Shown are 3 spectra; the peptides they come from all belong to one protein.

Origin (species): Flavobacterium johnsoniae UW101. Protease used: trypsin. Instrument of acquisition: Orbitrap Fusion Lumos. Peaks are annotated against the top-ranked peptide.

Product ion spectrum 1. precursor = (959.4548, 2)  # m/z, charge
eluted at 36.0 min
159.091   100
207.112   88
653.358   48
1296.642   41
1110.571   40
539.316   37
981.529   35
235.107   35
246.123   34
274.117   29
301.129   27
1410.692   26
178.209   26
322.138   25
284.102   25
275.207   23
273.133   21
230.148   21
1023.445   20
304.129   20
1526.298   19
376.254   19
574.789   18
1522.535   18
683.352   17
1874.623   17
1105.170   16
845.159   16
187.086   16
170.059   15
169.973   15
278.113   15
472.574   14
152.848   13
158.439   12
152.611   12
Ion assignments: 275.207 [y2] | 376.254 [y3] | 539.316 [y4] | 653.358 [y5] | 981.529 [y8] | 1110.571 [y9] | 1296.642 [y10] | 1410.692 [y11] | 235.107 [b2] | 322.138 [b3] | 304.129 [b3-H2O] | 207.112 [a2] | 230.148 [internal TK] | 246.123 [internal SW-CO] | 273.133 [internal WN-CO] | 274.117 [internal SW] | 278.113 [internal NY] | 301.129 [internal WN] | 159.091 [W immonium]
Ranked matches:
1. SFSWNWENTLNYTKK (prob. 99%)

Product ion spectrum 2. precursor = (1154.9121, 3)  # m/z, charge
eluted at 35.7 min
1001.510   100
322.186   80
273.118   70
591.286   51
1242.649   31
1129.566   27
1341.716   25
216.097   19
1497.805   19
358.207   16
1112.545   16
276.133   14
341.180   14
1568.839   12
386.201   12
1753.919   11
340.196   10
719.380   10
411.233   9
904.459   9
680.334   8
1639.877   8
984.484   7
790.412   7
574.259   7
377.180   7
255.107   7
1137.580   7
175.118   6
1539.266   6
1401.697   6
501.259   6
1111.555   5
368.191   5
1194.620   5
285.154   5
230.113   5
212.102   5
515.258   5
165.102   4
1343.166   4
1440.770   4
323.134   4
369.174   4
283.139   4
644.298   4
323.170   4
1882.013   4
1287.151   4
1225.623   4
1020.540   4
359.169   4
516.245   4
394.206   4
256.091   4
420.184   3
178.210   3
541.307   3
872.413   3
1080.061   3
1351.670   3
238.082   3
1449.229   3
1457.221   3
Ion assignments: 175.118 [y1] | 322.186 [y2] | 591.286 [y5] | 719.380 [y6] | 790.412 [y7] | 904.459 [y8] | 1001.510 [y9] | 501.259 [y9²⁺] | 1129.566 [y10] | 1242.649 [y11] | 1341.716 [y12] | 1497.805 [y14] | 1568.839 [y15] | 1639.877 [y16] | 1753.919 [y17] | 1882.013 [y18] | 1080.061 [y20²⁺] | 1137.580 [y21²⁺] | 1287.151 [y24²⁺] | 1401.697 [y26²⁺] | 1539.266 [y28²⁺] | 216.097 [b2] | 273.118 [b3] | 386.201 [b4] | 420.184 [y3-NH3] | 574.259 [y5-NH3] | 984.484 [y9-NH3] | 1111.555 [y10-H2O] | 1112.545 [y10-NH3] | 1225.623 [y11-NH3] | 1457.221 [y27-NH3²⁺] | 255.107 [b3-H2O] | 256.091 [b3-NH3] | 368.191 [b4-H2O] | 369.174 [b4-NH3] | 515.258 [b5-H2O] | 516.245 [b5-NH3] | 644.298 [b6-NH3] | 872.413 [b8-H2O] | 358.207 [a4] | 212.102 [internal PN] | 230.113 [internal QT] | 276.133 [internal FQ] | 283.139 [internal PNA] | 285.154 [internal NGI] | 359.169 [internal FQT-H2O] | 377.180 [internal FQT] | 411.233 [internal PNAK]
Ranked matches:
1. TNGIFQTQADIDNYKNAAGVVIQPNAKPGDFR (prob. 99%)

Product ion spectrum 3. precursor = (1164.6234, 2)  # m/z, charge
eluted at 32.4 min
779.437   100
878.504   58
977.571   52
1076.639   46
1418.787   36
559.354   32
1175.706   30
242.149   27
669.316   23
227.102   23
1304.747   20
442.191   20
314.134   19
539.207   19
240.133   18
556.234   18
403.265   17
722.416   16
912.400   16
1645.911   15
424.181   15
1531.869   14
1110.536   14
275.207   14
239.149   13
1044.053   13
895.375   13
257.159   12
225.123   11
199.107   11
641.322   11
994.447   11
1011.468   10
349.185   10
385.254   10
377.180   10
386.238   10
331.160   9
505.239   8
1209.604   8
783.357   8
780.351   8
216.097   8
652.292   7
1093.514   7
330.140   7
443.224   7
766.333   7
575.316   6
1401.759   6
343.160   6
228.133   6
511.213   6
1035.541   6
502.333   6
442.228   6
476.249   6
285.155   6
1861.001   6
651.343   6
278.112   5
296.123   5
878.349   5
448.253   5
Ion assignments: 275.207 [y2] | 403.265 [y3] | 502.333 [y4] | 559.354 [y5] | 722.416 [y6] | 779.437 [y7] | 878.504 [y8] | 977.571 [y9] | 1076.639 [y10] | 1175.706 [y11] | 1304.747 [y12] | 1418.787 [y13] | 1531.869 [y14] | 1645.911 [y15] | 1861.001 [y17] | 1044.053 [y19²⁺] | 242.149 [b2] | 385.254 [y3-H2O] | 386.238 [y3-NH3] | 1401.759 [y13-NH3] | 1035.541 [y19-NH3²⁺] | 225.123 [b2-NH3] | 780.351 [b7-NH3] | 199.107 [internal PE-CO] | 216.097 [internal SQ] | 227.102 [internal PE] | 228.133 [internal NL] | 257.159 [internal QK] | 278.112 [internal GYG] | 285.155 [internal GVQ] | 296.123 [internal PES-H2O] | 314.134 [internal PES] | 330.140 [internal SQN] | 343.160 [internal NEV] | 377.180 [internal VGYG] | 442.191 [internal QPES] | 442.228 [internal NEVV] | 443.224 [internal SQNL] | 556.234 [internal PESQN] | 669.316 [internal PESQNL]
Ranked matches:
1. LQPESQNLNEVVVVGYGVQKK (prob. 99%)

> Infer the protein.
SusC-like TonB-dependent receptor (Fjoh_1560, A5FJN2).

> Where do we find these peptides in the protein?
LQPESQNLNEVVVVGYGVQKK (95-115), SFSWNWENTLNYTKK (512-526), TNGIFQTQADIDNYKNAAGVVIQPNAKPGDFR (830-861).

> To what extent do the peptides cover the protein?
Out of 1049 residues, 68; that is 6%.